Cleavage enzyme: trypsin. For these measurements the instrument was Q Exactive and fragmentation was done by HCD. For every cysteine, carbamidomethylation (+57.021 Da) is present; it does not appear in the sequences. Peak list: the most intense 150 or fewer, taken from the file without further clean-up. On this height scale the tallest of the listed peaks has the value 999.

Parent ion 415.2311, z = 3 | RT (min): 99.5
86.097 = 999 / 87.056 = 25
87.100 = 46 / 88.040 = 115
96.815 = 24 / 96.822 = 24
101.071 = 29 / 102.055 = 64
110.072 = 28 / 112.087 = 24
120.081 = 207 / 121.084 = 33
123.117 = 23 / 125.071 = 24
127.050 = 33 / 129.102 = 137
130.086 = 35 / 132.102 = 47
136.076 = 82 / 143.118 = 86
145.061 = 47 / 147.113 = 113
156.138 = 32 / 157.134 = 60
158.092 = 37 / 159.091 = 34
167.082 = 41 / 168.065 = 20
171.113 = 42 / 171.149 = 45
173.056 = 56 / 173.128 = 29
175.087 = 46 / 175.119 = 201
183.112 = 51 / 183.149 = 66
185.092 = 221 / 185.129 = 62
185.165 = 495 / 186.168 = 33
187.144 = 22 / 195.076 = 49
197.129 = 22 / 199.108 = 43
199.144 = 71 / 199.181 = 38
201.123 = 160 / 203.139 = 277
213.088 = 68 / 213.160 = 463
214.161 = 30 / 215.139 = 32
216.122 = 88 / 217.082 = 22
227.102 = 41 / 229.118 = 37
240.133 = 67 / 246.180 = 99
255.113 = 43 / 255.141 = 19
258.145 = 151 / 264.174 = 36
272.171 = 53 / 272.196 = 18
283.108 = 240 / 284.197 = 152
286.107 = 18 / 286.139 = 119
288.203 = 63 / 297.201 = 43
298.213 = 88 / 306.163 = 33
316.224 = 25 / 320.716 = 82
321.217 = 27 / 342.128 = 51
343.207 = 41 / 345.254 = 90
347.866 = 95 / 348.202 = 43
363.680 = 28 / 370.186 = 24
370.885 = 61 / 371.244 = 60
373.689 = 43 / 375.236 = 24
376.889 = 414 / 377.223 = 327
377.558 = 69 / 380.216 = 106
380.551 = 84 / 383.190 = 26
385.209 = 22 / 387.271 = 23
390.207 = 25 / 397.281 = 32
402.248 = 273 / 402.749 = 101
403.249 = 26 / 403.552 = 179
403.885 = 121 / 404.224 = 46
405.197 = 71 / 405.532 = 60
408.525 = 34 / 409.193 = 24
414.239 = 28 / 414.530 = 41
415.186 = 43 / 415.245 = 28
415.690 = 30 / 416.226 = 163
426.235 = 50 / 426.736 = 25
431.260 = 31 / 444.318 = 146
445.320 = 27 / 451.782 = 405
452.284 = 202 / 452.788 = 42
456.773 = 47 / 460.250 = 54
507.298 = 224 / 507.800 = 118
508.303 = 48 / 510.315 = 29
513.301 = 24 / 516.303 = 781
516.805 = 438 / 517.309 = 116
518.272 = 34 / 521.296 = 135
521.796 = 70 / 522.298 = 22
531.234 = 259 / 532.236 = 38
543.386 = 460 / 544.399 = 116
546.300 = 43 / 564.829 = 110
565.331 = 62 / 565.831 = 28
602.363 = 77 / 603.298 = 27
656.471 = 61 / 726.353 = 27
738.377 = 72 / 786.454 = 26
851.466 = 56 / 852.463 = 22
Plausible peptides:
- DPEVYIRPVR (confidence 0.99)
Precursor error: -0.5 ppm
Matched intensity: 42%
Backbone bonds with an ion: 8 of 9
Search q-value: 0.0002
Stretches of unproven order: P8-V9
Ions assigned: 86.097 (immonium L/I), 87.100 (immonium L/I iso1), 88.040 (a1), 102.055 (immonium E), 112.087 (immonium R-NH3), 136.076 (immonium Y), 158.092 (y1-NH3), 175.119 (y1), 185.092 (a2), 195.076 (b2-H2O), 213.088 (b2), 264.174 (y4 2+), 320.716 (y5 2+), 321.217 (y5 2+ iso1), 342.128 (b3), 371.244 (y3), 376.889 (y9 3+), 377.223 (y9 3+ iso1), 377.558 (y9 3+ iso2), 402.248 (y6 2+), 402.749 (y6 2+ iso1), 403.249 (y6 2+ iso2), 451.782 (y7 2+), 452.284 (y7 2+ iso1), 452.788 (y7 2+ iso2), 507.298 (y8-H2O 2+), 507.800 (y8-H2O 2+ iso1), 508.303 (y8-H2O 2+ iso2), 510.315 (y4-NH3), 516.303 (y8 2+), 516.805 (y8 2+ iso1), 517.309 (y8 2+ iso2), 564.829 (y9 2+), 565.331 (y9 2+ iso1), 565.831 (y9 2+ iso2), 786.454 (y6-NH3)